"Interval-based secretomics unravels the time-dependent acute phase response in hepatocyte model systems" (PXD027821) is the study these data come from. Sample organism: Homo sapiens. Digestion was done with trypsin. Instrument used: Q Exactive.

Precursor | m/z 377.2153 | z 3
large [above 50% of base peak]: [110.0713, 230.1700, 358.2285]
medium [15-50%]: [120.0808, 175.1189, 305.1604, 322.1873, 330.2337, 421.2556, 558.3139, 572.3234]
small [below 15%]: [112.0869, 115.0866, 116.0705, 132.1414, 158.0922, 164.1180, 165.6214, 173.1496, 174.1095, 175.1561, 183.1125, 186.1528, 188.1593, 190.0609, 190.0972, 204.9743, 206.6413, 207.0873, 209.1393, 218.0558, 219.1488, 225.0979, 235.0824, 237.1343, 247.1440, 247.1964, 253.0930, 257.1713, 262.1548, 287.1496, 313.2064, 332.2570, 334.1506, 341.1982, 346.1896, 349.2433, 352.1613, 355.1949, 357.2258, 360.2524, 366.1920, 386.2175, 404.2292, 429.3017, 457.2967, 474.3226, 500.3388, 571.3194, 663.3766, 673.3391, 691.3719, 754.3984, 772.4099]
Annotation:
mz,ion
175.1189,y1
322.1873,y2
421.2556,y3
558.3139,y4
673.3391,y5
772.4099,y6
358.2285,b1
457.2967,b2
572.3234,b3
355.1949,b4^2+
158.0922,y1-NH3
305.1604,y2-NH3
404.2292,y3-NH3
754.3984,y6-H2O
691.3719,b4-H2O
346.1896,b4-H2O^2+
330.2337,a1
429.3017,a2
209.1393,internal-HV-CO
219.1488,internal-VF-CO
225.0979,internal-DH-CO
237.1343,internal-HV
247.1440,internal-VF
253.0930,internal-DH
352.1613,internal-VDH
110.0713,imm H
112.0869,imm R-NH3
120.0808,imm F
230.1700,cleaved tag
Proposed peptide: (+229.16)-QVDHVFR (firm, 99%)
Modified residues: a TMT 6/10/11-plex tag on the N-terminus
Formula: C48[13C]4H81N14[15N]O13
Matched intensity: 79%
Source protein: RAD50-interacting protein 1 (RINT1, Q6NUQ1)
Residues: 610-616
Species: Homo sapiens